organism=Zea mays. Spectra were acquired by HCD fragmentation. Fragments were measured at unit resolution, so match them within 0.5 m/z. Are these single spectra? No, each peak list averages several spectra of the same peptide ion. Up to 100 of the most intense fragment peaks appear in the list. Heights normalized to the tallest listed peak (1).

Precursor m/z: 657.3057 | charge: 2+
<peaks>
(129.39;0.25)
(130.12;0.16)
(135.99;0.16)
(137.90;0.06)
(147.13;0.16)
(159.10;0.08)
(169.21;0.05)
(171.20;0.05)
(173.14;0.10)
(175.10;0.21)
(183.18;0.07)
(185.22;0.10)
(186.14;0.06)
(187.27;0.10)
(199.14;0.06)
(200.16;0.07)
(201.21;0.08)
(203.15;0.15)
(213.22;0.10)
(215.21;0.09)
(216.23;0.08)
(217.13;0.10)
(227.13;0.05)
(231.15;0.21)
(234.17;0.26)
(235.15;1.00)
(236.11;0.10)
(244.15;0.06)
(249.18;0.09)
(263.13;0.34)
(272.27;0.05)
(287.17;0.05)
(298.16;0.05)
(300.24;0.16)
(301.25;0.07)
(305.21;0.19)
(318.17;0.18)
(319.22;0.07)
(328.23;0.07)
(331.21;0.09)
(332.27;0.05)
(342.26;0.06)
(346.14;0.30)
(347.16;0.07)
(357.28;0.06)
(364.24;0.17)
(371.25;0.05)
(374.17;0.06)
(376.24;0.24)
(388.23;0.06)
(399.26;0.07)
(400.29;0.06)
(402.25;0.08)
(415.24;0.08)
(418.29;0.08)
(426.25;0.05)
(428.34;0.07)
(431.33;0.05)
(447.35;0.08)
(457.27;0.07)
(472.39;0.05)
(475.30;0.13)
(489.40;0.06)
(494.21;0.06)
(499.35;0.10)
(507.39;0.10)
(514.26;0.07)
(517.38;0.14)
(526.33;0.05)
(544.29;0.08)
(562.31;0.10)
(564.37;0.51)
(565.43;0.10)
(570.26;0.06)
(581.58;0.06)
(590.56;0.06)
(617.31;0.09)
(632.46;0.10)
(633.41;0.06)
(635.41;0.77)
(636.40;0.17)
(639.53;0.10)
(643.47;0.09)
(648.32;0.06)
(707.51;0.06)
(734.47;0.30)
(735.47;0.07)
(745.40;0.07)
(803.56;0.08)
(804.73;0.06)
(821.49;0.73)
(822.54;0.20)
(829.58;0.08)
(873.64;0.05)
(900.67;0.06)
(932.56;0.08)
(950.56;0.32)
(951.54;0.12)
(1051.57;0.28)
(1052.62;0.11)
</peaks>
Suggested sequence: DFTESVAGMAASK
Confidence in the match: almost certain
Formula: C55H88N14O21S; Share of listed intensity explained: 55%; Residues the ladder does not order: D1-F2
What each peak is: 235.15 (a2); 635.41 (y7); 821.49 (y9); 564.37 (y6); 263.13 (b2); 950.56 (y10); 734.47 (y8); 346.14 (b3-H2O); 1051.57 (y11); 234.17 (y2); 376.24 (y4); 822.54 (y9 isotope); 305.21 (y3); 364.24 (b3); 636.40 (y7 isotope); 147.13 (y1); 130.12 (y1-NH3); 475.30 (b4-H2O); 951.54 (y10 isotope); 1052.62 (y11 isotope); 565.43 (y6 isotope); 507.39 (y5); 562.31 (b5-H2O); 217.13 (y2-NH3); 932.56 (y10-H2O); 803.56 (y9-H2O); 735.47 (y8 isotope); 489.40 (y5-H2O); 526.33 (y11²⁺); 287.17 (y3-H2O)